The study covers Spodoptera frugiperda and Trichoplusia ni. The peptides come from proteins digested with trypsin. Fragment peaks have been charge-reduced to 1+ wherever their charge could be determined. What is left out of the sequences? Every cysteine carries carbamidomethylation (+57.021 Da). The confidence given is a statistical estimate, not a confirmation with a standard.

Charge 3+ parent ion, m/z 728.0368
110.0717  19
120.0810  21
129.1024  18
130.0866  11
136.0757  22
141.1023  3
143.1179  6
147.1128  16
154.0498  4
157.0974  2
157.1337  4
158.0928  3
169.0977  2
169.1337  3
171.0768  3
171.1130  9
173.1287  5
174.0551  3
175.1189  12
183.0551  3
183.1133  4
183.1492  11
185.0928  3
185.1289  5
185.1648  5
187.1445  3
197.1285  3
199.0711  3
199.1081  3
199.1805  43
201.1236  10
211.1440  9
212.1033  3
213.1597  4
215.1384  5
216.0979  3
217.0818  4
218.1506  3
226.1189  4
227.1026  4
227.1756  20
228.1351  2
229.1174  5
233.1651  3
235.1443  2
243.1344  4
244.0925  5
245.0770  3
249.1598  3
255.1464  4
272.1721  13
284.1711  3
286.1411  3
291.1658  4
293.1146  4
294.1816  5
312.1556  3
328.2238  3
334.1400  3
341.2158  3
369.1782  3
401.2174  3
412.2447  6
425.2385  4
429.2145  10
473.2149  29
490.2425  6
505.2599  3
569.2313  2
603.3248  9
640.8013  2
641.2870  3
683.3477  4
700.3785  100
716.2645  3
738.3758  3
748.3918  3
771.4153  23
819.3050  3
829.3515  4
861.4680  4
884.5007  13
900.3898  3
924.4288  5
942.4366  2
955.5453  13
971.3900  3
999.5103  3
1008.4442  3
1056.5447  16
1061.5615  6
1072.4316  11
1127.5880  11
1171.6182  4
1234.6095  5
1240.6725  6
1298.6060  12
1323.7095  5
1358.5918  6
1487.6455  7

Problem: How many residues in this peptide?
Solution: The peptide is 19 residues long.

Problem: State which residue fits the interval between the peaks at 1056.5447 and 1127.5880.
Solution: The step is 71.0433; alanine (A) has residue mass 71.0371 and matches it.

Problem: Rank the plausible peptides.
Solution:
1. LLTDSQHM[Oxidation]LAGDLAPLW[Dioxidation]PR, probability 90%

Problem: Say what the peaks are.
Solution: 700.3785: y5 | 199.1805: a2 | 473.2149: y3-NH3 | 771.4153: y6 | 227.1756: b2 | 110.0717: immonium H | 1056.5447: y9 | 884.5007: y7 | 272.1721: y2 | 175.1189: y1 | 1298.6060: b12 | 1127.5880: y10 | 183.1492: int. PL-CO | 429.2145: int. PLW[Dioxidation] | 201.1236: int. DL-CO | 211.1440: int. PL | 603.3248: y4 | 1240.6725: y11 | 490.2425: y3 | 1234.6095: b12-CH4SO | 215.1384: int. LT | 924.4288: b8-H2O | 229.1174: int. DL | 1323.7095: y12-CH4SO | 244.0925: int. AGD | 185.1289: int. LA | 255.1464: y2-NH3 | 425.2385: b4-H2O | 217.0818: int. TD | 157.1337: int. LA-CO | 683.3477: y5-NH3 | 158.0928: y1-NH3 | 197.1285: int. LT-H2O | 216.0979: int. SQ | 286.1411: int. GDL | 141.1023: int. AP-CO | 328.2238: b3 | 187.1445: int. LT-CO | 199.0711: int. TD-H2O | 641.2870: b12-NH3²⁺ | 942.4366: b8 | 640.8013: b12-H2O²⁺ | 169.0977: int. AP

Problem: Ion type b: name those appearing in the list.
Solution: b2, b3, b8 and b12.